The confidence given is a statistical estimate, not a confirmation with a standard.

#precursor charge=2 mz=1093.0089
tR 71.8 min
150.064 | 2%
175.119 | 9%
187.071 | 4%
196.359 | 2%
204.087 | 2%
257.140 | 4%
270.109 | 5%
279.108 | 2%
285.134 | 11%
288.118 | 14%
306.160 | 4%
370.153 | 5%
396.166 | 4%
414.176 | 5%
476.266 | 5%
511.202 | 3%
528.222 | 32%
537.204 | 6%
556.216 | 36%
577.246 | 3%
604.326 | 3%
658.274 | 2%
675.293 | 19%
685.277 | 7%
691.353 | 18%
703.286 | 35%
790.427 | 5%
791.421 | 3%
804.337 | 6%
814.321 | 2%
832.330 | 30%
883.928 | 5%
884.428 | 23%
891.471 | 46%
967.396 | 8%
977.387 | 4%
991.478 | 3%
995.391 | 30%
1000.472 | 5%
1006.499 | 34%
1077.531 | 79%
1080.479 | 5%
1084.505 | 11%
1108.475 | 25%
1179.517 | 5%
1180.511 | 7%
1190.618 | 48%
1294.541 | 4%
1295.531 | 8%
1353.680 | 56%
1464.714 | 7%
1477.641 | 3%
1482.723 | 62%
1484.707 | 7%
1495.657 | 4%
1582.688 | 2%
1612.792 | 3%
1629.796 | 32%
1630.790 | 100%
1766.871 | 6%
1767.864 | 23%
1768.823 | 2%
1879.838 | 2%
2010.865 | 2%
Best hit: GETMHFEYIADTVSQGLMR, 99%
Calculated mass: 2183.9980 Da
Precursor mass error: +2.4 ppm
Explained intensity: 77%
Species: Sordaria macrospora
Observed mass: 2184.003 Da
What each peak is:
m/z 175.119: y1
m/z 187.071: b2
m/z 257.140: int HF-CO
m/z 270.109: b3-H2O
m/z 285.134: int HF
m/z 288.118: b3
m/z 306.160: y2
m/z 370.153: int TMH
m/z 396.166: int HFE-H2O
m/z 414.176: int HFE
m/z 476.266: y4
m/z 528.222: a5
m/z 556.216: b5
m/z 604.326: y5
m/z 675.293: a6
m/z 685.277: b6-H2O
m/z 691.353: y6
m/z 703.286: b6
m/z 790.427: y7
m/z 804.337: a7
m/z 814.321: b7-H2O
m/z 832.330: b7
m/z 883.928: y15²⁺
m/z 891.471: y8
m/z 967.396: a8
m/z 977.387: b8-H2O
m/z 995.391: b8
m/z 1006.499: y9
m/z 1077.531: y10
m/z 1080.479: a9
m/z 1108.475: b9
m/z 1179.517: b10
m/z 1180.511: b10 isotope
m/z 1190.618: y11
m/z 1294.541: b11
m/z 1353.680: y12
m/z 1464.714: y13-H2O
m/z 1482.723: y13
m/z 1629.796: y14
m/z 1766.871: y15
m/z 1879.838: b17

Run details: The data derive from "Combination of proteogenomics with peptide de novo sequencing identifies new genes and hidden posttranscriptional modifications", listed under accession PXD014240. Sampled organism(s): Sordaria macrospora. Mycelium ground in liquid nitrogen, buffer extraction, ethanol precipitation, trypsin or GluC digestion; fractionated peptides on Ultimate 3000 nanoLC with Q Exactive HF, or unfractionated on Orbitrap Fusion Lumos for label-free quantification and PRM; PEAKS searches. The digestion used trypsin.